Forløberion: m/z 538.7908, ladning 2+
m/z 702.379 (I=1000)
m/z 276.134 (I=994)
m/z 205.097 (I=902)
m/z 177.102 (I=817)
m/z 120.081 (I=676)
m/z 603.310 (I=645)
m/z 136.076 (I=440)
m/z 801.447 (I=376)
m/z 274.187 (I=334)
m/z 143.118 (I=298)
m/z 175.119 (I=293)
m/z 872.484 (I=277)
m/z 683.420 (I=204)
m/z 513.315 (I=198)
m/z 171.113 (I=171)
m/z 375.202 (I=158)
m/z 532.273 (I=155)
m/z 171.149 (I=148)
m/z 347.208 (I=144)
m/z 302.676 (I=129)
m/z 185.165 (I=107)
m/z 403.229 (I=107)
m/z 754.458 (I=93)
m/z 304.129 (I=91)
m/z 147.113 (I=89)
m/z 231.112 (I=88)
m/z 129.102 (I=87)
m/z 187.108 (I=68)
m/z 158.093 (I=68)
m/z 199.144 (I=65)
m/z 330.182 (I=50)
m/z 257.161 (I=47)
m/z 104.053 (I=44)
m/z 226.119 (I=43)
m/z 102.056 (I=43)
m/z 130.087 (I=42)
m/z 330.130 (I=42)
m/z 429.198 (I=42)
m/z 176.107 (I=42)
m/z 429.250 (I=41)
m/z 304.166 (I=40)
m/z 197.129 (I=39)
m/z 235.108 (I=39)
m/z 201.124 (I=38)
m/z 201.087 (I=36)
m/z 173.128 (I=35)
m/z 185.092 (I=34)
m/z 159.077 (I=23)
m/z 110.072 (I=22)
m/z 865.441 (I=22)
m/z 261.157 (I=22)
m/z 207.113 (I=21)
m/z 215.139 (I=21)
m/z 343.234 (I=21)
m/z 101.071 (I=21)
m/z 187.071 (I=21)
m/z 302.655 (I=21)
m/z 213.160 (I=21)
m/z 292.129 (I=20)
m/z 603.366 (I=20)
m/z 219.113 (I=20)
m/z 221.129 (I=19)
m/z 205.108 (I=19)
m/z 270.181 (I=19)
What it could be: none found
Neutral mass: 1075.567 Da

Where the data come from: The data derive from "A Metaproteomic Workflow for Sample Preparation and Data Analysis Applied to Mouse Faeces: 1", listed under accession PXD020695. The sample: organism: mouse gut metagenome; material: faeces. The protease used was trypsin. Peptides were fragmented with HCD and the spectra were recorded on Q Exactive HF.